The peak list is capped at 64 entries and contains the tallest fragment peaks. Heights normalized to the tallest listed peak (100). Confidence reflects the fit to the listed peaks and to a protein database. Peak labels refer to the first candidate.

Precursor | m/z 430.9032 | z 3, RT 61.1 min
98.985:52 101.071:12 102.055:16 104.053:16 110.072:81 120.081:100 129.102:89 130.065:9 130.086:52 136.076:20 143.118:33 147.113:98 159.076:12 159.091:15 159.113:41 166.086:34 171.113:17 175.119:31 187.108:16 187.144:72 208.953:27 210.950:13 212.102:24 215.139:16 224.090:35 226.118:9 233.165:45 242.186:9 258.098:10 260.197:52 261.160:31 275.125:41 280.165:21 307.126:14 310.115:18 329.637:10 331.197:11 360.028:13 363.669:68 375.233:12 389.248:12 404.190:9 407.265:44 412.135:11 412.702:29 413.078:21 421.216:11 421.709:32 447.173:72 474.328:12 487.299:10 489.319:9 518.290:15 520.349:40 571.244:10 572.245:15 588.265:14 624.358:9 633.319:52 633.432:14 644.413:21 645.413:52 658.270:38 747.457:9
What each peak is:
- 147.113: y1+
- 260.197: y2+
- 407.265: y3+
- 520.349: y4+
- 633.432: y5+
- 275.125: b2+
- 447.173: b4+
- 224.090: b4++
- 658.270: b6+
- 329.637: b6++
- 129.102: y1-H2O+
- 130.086: y1-NH3+
- 242.186: y2-H2O+
- 310.115: int. HGD
- 110.072: imm(H)
- 120.081: imm(F)
Assignment: HHGDPNILFLK [0.99]
PTMs: none
Elemental formula: C60H91N17O15
Cleavages seen: 7 of 10
From protein: Sulfotransferase domain-containing protein (NEMVEDRAFT_v1g106239, A7S681)

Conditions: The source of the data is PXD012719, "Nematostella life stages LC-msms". The sample was obtained from Nematostella vectensis. Eggs dejellied with cysteine; lysis in 8 M urea/ammonium bicarbonate, DTT/iodoacetamide, trypsin digestion, C18 StageTip desalting; nanoUHPLC 180-min gradient on 50 cm PepMap C18, Q Exactive Plus, data-dependent top-15 HCD. Proteolysis: trypsin. The fragmentation method was HCD.